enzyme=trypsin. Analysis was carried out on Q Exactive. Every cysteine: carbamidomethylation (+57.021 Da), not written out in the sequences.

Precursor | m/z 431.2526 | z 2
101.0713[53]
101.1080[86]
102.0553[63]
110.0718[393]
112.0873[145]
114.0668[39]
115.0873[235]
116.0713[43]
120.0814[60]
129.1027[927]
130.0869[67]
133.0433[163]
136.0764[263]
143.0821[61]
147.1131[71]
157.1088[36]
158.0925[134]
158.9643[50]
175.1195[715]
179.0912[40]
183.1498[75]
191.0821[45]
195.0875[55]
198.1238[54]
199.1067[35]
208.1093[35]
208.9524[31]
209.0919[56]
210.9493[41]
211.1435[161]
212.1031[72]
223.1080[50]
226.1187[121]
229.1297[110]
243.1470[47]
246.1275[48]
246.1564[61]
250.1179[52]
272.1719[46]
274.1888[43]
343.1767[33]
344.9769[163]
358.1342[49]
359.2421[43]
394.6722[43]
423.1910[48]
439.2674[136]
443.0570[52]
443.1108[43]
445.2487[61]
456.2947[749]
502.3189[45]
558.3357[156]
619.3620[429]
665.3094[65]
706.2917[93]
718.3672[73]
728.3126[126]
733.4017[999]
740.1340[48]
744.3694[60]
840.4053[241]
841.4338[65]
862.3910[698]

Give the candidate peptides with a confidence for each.
KNYPLAR
Estimated probability: 99%

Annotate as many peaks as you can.
| m/z | ion |
|---|---|
| 101.1080 | a1 |
| 112.0873 | R-NH3 immonium |
| 136.0764 | Y immonium |
| 157.1088 | y1-H2O |
| 158.0925 | y1-NH3 |
| 175.1195 | y1 |
| 183.1498 | int. PL-CO |
| 211.1435 | int. PL |
| 226.1187 | b2-NH3 |
| 229.1297 | y2-NH3 |
| 243.1470 | b2 |
| 246.1564 | y2 |
| 359.2421 | y3 |
| 439.2674 | y4-NH3 |
| 445.2487 | int. YPLA |
| 456.2947 | y4 |
| 619.3620 | y5 |
| 733.4017 | y6 |

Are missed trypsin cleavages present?
Missed cleavages: 1; C-terminal to K1.

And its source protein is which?
Capsule assembly protein Wzi (HMPREF9195_00921, A0AA87NUU3, Treponema medium), residues 352 to 358.

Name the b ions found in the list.
b2.